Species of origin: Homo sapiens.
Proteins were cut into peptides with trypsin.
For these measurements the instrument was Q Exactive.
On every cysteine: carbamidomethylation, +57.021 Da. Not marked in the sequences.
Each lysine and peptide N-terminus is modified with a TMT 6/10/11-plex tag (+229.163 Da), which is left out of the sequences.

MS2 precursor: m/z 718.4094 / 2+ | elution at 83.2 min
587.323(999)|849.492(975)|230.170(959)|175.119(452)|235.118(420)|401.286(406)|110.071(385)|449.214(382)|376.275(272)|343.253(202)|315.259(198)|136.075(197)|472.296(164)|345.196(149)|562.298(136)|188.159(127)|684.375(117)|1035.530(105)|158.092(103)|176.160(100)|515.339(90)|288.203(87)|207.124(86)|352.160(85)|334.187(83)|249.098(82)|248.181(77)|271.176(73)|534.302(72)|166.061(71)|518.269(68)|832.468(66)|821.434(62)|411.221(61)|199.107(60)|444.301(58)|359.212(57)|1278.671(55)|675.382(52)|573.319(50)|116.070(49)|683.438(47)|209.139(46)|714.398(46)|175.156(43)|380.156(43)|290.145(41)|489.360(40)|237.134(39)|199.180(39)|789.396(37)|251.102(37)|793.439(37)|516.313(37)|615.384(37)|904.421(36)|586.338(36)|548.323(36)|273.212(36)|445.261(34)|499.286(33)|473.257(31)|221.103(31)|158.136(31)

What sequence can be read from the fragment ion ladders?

The precursor has m/z 718.4094 and charge 2+, which gives a neutral mass of 1434.804 Da.

From a start of water plus a proton (19.018), the y ions read from the C-terminal end:
y1 175.119: +156.101 = R
y2 288.203: +113.084 = L/I
y3 401.286: +113.083 = L/I
y4 516.313: +115.027 = D
y5 615.384: +99.071 = V
y7 849.492: +234.108 = tentatively A + Y, or F + S, or H + P, order unknown
Delta (MH+ - last y): 586.32 = a gap, not read here

b series, N-terminal end first, starting from the mass of a proton (1.007):
b1 343.253: +342.246 = L/I with the terminal +229.16
b2 472.296: +129.043 = E
b3 587.323: +115.027 = D
b4 684.375: +97.052 = P
b5 821.434: +137.059 = H
b7 1035.530: +214.096 = tentatively D + V, order unknown
(MH+ - H2O) less the final b ion: 382.27 = a gap, not read here

The peptide in the match is LEDPHVDIIR, at 1434.803 Da by calculation. Note that the steps do not separate L from I.

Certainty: firm, 99%
Marked peaks: 110.071 [imm(H)] | 158.092 [y1-NH3] | 175.119 [y1] | 207.124 [int PH-CO] | 209.139 [int HV-CO] | 230.170 [cleaved tag] | 235.118 [int PH] | 237.134 [int HV] | 271.176 [y2-NH3] | 288.203 [y2] | 315.259 [a1] | 334.187 [int PHV] | 343.253 [b1] | 352.160 [int HVD] | 401.286 [y3] | 411.221 [b5++] | 444.301 [a2] | 449.214 [int DPHV] | 472.296 [b2] | 499.286 [y4-NH3] | 516.313 [y4] | 518.269 [b7++] | 562.298 [int PHVDI] | 587.323 [b3] | 615.384 [y5] | 675.382 [int PHVDII] | 684.375 [b4] | 793.439 [a5] | 821.434 [b5] | 832.468 [y7-NH3] | 849.492 [y7] | 1035.530 [b7]